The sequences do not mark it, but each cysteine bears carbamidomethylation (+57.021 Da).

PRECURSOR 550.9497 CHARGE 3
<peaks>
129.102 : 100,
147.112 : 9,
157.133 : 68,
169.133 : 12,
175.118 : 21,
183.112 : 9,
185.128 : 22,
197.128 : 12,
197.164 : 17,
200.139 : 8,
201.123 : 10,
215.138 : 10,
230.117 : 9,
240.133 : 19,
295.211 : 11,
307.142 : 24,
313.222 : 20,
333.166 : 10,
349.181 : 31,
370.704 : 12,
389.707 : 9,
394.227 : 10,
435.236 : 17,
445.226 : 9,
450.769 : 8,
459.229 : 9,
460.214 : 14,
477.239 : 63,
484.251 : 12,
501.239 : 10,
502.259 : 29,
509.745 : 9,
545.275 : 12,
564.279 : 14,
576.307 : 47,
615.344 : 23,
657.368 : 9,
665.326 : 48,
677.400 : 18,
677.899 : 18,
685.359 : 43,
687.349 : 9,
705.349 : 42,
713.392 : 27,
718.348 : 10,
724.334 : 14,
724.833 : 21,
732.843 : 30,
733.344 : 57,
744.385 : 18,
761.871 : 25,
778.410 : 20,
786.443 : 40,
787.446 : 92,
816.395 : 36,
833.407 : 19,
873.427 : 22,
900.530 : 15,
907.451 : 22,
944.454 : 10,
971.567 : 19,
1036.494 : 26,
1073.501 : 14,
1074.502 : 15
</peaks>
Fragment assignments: {"147.11": "y1", "307.14": "y2", "435.24": "y3", "564.28": "y4", "665.33": "y5", "333.17": "y5^2", "778.41": "y6", "389.71": "y6^2", "907.45": "y7", "1036.49": "y8", "718.35": "y13^2", "761.87": "y14^2", "502.26": "b6", "615.34": "b7", "744.39": "b8", "873.43": "b9", "129.10": "y1-H2O", "445.23": "y7-H2O^2", "509.75": "y8-H2O^2", "484.25": "b6-H2O", "545.28": "precursor-NH3^3"}
Sequence: KSGGATIEELTEKCK
Estimated confidence: 0.99
Next best: -
Modified residues: only the fixed ones | Monoisotopic mass: 1649.8294 Da | Precursor mass error: -1.3 ppm | Taxon: Mus musculus | Observed mass: 1649.827 Da

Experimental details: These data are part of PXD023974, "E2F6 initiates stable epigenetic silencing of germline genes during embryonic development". In terms of species, the sample is from Mus musculus. Sample conditions: strain: E14TG2a embryonic stem cells; material: nuclear extract; genotype: 3xHA-E2F6 expressing; treatment: anti-HA immunoprecipitation. Measurements were performed with Q Exactive Plus as the instrument.